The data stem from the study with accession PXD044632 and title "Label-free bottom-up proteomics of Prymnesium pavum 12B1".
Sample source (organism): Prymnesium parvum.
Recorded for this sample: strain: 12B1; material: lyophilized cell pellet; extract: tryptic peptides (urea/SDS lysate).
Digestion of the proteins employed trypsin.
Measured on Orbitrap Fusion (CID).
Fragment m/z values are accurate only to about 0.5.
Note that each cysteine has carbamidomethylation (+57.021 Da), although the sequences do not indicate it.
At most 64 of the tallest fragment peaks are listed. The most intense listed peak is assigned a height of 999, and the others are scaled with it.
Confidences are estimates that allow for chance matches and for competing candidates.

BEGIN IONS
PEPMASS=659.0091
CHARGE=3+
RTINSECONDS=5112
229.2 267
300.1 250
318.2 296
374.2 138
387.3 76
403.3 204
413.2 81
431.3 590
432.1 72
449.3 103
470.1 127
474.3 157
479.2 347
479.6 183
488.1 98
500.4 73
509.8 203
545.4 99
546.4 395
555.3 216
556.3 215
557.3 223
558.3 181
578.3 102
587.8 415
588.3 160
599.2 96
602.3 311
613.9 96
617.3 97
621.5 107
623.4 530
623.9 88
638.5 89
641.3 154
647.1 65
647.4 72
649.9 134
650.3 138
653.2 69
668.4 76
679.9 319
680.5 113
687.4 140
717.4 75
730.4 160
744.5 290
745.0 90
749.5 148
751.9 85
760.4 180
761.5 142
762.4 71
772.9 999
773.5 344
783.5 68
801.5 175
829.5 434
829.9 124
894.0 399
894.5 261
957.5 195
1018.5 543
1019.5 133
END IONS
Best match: TSELGELARPTAFGAGLER (prob. 0.99)
Modified residues: none
Precursor error: -5.9 ppm
Share of listed intensity explained: 64%
Cleavages seen: 13 of 18
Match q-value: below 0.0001
Taxon: Prymnesium parvum
Neutral mass: 1974.005 Da
Peak labels: 474.3 is y4 | 545.4 is y5 | 602.3 is y6 | 749.5 is y7 | 1018.5 is y10 | 509.8 is y10 2+ | 587.8 is y11 2+ | 623.4 is y12 2+ | 679.9 is y13 2+ | 744.5 is y14 2+ | 772.9 is y15 2+ | 829.5 is y16 2+ | 894.0 is y17 2+ | 318.2 is b3 | 431.3 is b4 | 488.1 is b5 | 617.3 is b6 | 730.4 is b7 | 801.5 is b8 | 957.5 is b9 | 479.2 is b9 2+ | 578.3 is b11 2+ | 613.9 is b12 2+ | 687.4 is b13 2+ | 751.9 is b15 2+ | 300.1 is b3-H2O | 413.2 is b4-H2O | 599.2 is b6-H2O | 783.5 is b8-H2O | 403.3 is a4 | 653.2 is precursor-H2O 3+ | 432.1 is b4 isotope | 1019.5 is y10 isotope